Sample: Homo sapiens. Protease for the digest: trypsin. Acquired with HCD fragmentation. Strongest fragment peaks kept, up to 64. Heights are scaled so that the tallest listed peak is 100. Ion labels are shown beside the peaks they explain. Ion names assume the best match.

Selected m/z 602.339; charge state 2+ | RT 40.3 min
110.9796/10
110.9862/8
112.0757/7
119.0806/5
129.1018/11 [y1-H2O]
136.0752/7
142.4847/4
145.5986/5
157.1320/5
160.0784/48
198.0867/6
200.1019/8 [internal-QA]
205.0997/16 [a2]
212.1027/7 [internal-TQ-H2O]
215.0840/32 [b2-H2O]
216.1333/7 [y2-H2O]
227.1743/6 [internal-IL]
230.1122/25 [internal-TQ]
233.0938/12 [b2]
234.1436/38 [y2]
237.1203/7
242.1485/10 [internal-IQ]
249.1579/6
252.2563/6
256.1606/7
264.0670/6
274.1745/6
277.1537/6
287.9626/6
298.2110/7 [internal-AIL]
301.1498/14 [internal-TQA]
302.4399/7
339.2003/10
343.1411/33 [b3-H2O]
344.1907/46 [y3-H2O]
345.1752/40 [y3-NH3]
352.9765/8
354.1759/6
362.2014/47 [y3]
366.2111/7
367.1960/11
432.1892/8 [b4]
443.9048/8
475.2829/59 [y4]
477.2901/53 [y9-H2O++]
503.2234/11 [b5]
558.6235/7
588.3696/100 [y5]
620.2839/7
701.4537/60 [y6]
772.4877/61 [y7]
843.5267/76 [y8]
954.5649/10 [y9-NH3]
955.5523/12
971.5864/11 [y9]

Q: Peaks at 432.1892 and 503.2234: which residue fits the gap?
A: The difference is 71.0342, which corresponds to alanine (A), residue mass 71.0371.

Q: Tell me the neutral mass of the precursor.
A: Mass (neutral) 1202.663 Da, computed as (m/z − 1.00728) × 2.

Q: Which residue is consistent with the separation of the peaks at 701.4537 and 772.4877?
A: The two peaks differ by 71.0340; this matches alanine (A), residue mass 71.0371.

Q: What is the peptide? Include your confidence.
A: MTQAAILIQSK
Posterior probability: 0.99

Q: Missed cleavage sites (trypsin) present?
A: No.

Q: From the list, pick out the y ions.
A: y2, y3, y4, y5, y6, y7, y8 and y9.

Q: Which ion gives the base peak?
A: The identity of the m/z 588.3696 peak is y5: the last 5 residues (LIQSK), charge 1+.